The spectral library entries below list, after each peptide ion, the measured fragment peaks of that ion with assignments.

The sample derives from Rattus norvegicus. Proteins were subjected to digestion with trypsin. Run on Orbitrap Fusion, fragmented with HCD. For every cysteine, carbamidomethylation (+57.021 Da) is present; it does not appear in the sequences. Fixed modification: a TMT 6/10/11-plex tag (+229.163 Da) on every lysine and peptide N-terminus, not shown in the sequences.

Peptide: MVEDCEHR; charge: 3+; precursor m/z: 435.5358
133.0429 11 immonium C(cam)
136.0756 19
156.0767 7
156.5925 13 y2++
158.0923 14 y1-NH3
166.1136 15
173.1495 6
175.1189 84 y1
221.1033 10
223.6270 9
230.1702 77 tag ion
248.1807 54
249.0981 13 internal-EH-H2O
252.1454 8
267.1088 7 internal-EH
273.2124 43
277.1407 6
292.6158 6 y4-NH3++
294.1673 8 y2-H2O
295.1514 10 y2-NH3
312.1778 57 y2
314.1934 7
315.2595 6
333.2159 35 a1
343.2545 13
360.2812 6
361.2111 100 b1
376.2763 6
405.2247 18
423.2100 12 y3-H2O
432.2845 20 a2
441.2205 17 y3
460.2794 64 b2
471.3133 9
561.3274 8 a3
589.3217 27 b3
601.2507 19 y4
704.3484 28 b4
716.2775 12 y5
827.3101 5 y6-H2O
Conf.: confident

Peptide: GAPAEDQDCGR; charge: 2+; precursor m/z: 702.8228
121.2962 10
121.7737 11
133.7305 12
138.0547 32
154.3426 16
158.0923 13 y1-NH3
163.0857 11
167.5245 12
169.9081 12
175.1190 30 y1
177.8754 14
181.5904 34
230.1700 36 tag ion
287.1916 38 b1
329.8730 14
330.2338 46 a2
331.7045 15
344.5620 18
358.2289 49 b2
359.9572 14
372.5723 14
392.1714 100 y3
413.1693 14 internal-PAED
627.3624 15
629.8073 19
635.2575 60 y5
656.1082 19
692.9472 17
770.3891 38 b6
1013.4693 27 b8
1047.4137 35 y9
1056.5145 16
1247.5078 25
1250.5155 28
1424.2554 16
1505.6381 17
1525.3683 19
1535.4246 18
Conf.: confident

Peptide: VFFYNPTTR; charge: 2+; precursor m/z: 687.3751
120.0806 17 immonium F
136.0755 20 immonium Y
158.0923 10 y1-NH3
171.1127 6
175.1188 26 y1
186.1528 6
188.1595 9
230.1701 100 tag ion
230.1762 5
248.1806 16
259.1400 11 y2-NH3
267.1491 17 internal-FF-CO
276.1667 6 y2
278.1135 8 internal-YN
282.1448 6
283.1438 5
295.1437 10 internal-FF
301.2437 31 a1
329.2387 32 b1
448.3127 7 a2
457.2406 21 y4-NH3
474.2670 17 y4
476.3073 39 b2
571.2838 9 y5-NH3
588.3098 6 y5
595.3812 14 a3
623.3762 47 b3
751.3731 7 y6
758.4438 10 a4
786.4389 22 b4
855.4603 6
872.4868 7 a5
898.4409 8 y7
900.4818 25 b5
1045.5098 22 y8
1144.5762 5
1215.6140 15
1216.6138 17
1218.6245 11
1219.6222 15
Conf.: confident

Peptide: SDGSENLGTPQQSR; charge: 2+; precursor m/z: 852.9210
132.0003 15
136.3815 18
137.0939 15
138.0552 21
160.4285 20
162.6163 19
175.1188 50 y1
197.4617 16
198.1220 17
216.5090 14
222.0874 25
226.1185 44
228.3024 19
230.1702 100 tag ion
237.2725 17
245.2452 15
262.7610 16
317.2025 25 b1
354.1775 29 internal-PQQ
367.0354 17
404.7704 17
432.2291 63 b2
546.3889 19
548.2880 29
581.2693 20
598.2955 19 y5-NH3
615.3206 24 y5
677.3293 25 a5
705.3270 47 b5
819.3693 51 b6
843.9189 29 parent-H2O++
851.3019 20
888.6525 20
989.4772 32 b8
1184.7861 19
1257.9462 18
1273.6133 61 y12
1503.1154 20
1505.2666 22
1505.4020 24
Conf.: confident

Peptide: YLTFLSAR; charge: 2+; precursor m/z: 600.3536
120.0807 39 immonium F
136.0756 12 immonium Y
158.0923 18 y1-NH3
175.1189 46 y1
186.1529 9
188.1596 9
229.1297 9 y2-NH3
230.1702 100 tag ion
248.1808 53
316.1618 13 y3-NH3
344.1971 9 internal-LTF-H2O
352.2553 11
362.2069 16 internal-LTF
365.2394 30 a1
376.2766 16
390.2017 36
393.2341 31 b1
416.2714 8
473.3290 9
487.2540 11
506.3183 26 b2
563.3397 8
572.3437 18
589.3554 18 b3-H2O
591.3478 7 parent-H2O++
593.3412 8 y5
607.3663 51 b3
694.3886 16 y6
726.4390 10 a4
736.4240 14 b4-H2O
754.4344 49 b4
807.4727 25 y7
867.5193 19 b5
936.5400 8 b6-H2O
954.5508 11 b6
970.5353 18
1041.5726 43
1042.5719 56
1044.5826 30
1045.5806 36
Conf.: confident

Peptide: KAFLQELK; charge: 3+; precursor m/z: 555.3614
230.1700 100 tag ion
248.1806 16
280.2202 30
294.2178 25 b1++
315.7389 45
329.7364 47 b2++
376.2764 58 y1
389.2736 86
403.2709 93 b3++
445.8157 35
459.8132 35 b4++
468.3267 13
489.3606 51 y2
509.8453 25
523.3451 68
523.8447 99 b5++
549.6886 13 parent-NH3+++
574.3664 19
587.4292 16 b1
588.3644 53 b6++
618.4035 40 y3
644.9069 11 b7++
658.4664 13 b2
729.4362 17 y4-NH3
745.4679 11
746.4640 39 y4
753.4789 37
753.9788 69
755.4820 59
805.5354 19 b3
859.5465 22 y5
888.5565 13
918.6194 14 b4
1006.6149 12 y6
1077.6521 17 y7
1175.7202 11 b6
1347.8220 13
1349.8188 13
1353.8403 11
1355.8361 12
Conf.: confident